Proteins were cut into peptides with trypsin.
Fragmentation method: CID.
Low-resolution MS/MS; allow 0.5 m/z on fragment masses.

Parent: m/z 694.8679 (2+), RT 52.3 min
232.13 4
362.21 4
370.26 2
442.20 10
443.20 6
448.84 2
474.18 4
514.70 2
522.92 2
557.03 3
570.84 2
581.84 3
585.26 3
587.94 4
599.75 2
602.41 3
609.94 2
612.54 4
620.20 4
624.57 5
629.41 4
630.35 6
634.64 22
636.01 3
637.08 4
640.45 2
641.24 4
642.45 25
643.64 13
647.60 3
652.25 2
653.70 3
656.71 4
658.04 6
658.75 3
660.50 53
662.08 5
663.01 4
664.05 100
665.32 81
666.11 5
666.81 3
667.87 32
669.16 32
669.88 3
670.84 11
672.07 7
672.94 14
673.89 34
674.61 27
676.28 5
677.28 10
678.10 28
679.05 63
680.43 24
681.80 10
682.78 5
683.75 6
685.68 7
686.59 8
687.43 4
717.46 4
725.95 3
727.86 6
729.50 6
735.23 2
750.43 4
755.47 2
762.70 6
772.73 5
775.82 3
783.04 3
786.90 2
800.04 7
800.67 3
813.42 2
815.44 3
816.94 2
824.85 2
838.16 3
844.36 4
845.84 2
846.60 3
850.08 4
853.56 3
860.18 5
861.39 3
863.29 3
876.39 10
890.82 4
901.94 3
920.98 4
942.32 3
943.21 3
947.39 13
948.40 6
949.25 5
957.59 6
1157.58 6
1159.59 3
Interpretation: (cam)-RLDSVTWLEGR, probability 0.20 or RLD(cam)SVTWLEGR, probability 0.05 or none of these, probability 0.75
The peaks do not settle the modification site.
Neutral mass: 1387.721 Da
Ions assigned, assuming the first: y2+ 232.13, b3+ 442.20, y5-H2O+ 642.45, y5-H2O+ isotope 643.64, y5+ 660.50, b6+ 729.50, y8+ 947.39, y8+ isotope 948.40